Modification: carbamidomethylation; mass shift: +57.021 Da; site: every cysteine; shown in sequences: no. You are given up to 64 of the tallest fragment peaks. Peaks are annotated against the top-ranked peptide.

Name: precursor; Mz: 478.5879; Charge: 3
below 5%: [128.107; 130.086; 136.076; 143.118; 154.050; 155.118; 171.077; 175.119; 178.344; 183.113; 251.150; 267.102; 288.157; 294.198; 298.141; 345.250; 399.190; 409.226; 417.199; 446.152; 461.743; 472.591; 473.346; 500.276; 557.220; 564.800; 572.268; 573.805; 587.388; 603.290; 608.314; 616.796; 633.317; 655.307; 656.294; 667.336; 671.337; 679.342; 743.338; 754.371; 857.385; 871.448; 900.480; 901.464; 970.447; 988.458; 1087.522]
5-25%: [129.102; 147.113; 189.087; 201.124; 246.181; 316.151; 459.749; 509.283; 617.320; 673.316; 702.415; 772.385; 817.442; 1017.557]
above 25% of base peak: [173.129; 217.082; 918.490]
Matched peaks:
| m/z | ion |
|---|---|
| 129.102 | y1-H2O |
| 130.086 | y1-NH3 |
| 147.113 | y1 |
| 173.129 | y3++ |
| 183.113 | b2-H2O |
| 189.087 | int(SE-CO) |
| 201.124 | b2 |
| 217.082 | int(SE) |
| 246.181 | y2 |
| 288.157 | b3 |
| 294.198 | y5++ |
| 298.141 | int(VSE-H2O) |
| 316.151 | int(VSE) |
| 345.250 | y3 |
| 399.190 | b4-H2O |
| 409.226 | y7++ |
| 417.199 | b4 |
| 446.152 | int(TDDN) |
| 459.749 | y8++ |
| 473.346 | y4 |
| 500.276 | y9-H2O++ |
| 509.283 | y9++ |
| 564.800 | y10-H2O++ |
| 573.805 | y10++ |
| 587.388 | y5 |
| 608.314 | y11-H2O++ |
| 617.320 | b6 |
| 702.415 | y6 |
| 817.442 | y7 |
| 900.480 | y8-H2O |
| 901.464 | y8-NH3 |
| 918.490 | y8 |
| 1017.557 | y9 |
Putative IDs:
1. TVSEVTDDNKVVK - 99%
Modified residues: none
Theoretical neutral mass: 1432.7409 Da
Residues whose order the peaks leave open: T1-V2

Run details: The sample is from Arabidopsis thaliana. Sample conditions: material: whole seedlings; time: 11 days old. Digestion enzyme: trypsin. Mass spectrometer Orbitrap Fusion Lumos, fragmentation HCD.